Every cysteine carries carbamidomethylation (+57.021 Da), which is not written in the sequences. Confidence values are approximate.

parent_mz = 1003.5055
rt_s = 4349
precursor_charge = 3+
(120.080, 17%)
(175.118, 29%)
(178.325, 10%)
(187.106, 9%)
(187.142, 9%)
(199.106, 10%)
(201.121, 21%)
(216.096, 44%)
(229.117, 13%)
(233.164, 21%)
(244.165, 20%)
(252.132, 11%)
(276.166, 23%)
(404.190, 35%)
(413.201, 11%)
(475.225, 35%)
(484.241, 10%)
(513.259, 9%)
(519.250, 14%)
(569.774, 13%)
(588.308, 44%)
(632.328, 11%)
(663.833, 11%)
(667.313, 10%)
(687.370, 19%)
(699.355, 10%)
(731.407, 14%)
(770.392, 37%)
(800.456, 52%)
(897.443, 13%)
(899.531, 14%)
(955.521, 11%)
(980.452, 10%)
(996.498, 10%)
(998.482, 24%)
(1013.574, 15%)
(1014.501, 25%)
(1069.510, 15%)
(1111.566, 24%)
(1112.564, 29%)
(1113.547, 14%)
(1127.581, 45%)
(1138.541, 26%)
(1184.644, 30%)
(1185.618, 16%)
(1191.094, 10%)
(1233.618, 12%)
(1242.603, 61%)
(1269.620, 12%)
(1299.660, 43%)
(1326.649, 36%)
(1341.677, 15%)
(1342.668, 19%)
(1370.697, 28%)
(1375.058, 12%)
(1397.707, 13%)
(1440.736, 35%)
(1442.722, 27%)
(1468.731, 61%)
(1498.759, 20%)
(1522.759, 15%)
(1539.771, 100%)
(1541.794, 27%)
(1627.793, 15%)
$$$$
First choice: IDIGNESPATASLIEGAANGNNVLVIAGGDR (confidence 99%)
Precursor error: -8.8 ppm
Explained intensity: 31%
Source protein: S-layer protein (TIGR01564 family) (MMP0569, Q6LZQ5)
Residues: 484-514
Precursor neutral mass: 3007.495 Da
Stretches of unproven order: I1-D2, I3-N5, E6-A9, S12-L13, I14-G16, A17-N19, G20-N21, G28-D30
Fragment annotation:
- y1, 175.12
- a2, 201.12
- b2, 229.12
- y4, 404.19
- y5, 475.23
- b5, 513.26
- y6, 588.31
- y7, 687.37
- y8, 800.46
- b9, 897.44
- y9, 899.53
- b10-H2O, 980.45
- b10, 998.48
- y10, 1013.57
- b11, 1069.51
- b12-H2O, 1138.54
- y12, 1184.64
- b13, 1269.62
- y15, 1440.74

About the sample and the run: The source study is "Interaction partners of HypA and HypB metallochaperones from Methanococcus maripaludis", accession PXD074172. Organism(s): Methanococcus maripaludis. Experimental condition: material: Strep-Tactin affinity-purified protein complexes. Enzyme used for proteolysis: trypsin. Source instrument: Orbitrap Fusion Lumos.